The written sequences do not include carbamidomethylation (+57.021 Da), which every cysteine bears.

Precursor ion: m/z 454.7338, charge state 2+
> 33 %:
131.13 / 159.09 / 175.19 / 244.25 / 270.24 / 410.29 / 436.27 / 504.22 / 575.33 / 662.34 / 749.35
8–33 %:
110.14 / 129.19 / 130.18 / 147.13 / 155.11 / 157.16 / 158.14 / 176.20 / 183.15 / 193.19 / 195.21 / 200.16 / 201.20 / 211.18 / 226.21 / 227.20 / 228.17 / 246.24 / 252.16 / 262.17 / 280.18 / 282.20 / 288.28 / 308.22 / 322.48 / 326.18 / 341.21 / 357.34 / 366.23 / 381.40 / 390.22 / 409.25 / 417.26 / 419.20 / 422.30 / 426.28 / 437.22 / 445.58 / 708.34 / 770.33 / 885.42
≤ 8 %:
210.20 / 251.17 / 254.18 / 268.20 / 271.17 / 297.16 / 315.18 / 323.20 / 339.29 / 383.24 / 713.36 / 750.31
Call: SASSASEIR as its M+1 isotope (confidence 0.90); ENNGHLPK (confidence 0.05)
Different peptides fit this precursor.
PTMs: none
Bond coverage: 6 of 8
Observed mass: 907.453 Da (M+1 peak)
Ions assigned (best match): 131.13: a2, 157.16: y1-H2O, 159.09: b2, 175.19: y1, 228.17: b3-H2O, 246.24: b3, 270.24: y2-H2O, 288.28: y2 or y5²⁺, 315.18: b4-H2O, 417.26: y3, 504.22: y4, 575.33: y5, 662.34: y6, 749.35: y7, 750.31: y7 isotope

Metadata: The material is from Salmonella phage SPN3US. The sample: material: cells; medium: M9CA medium with glucose. Cleavage enzyme: trypsin. Data acquired on Orbitrap Fusion Lumos. MS2 resolution: low (0.5 m/z tolerance).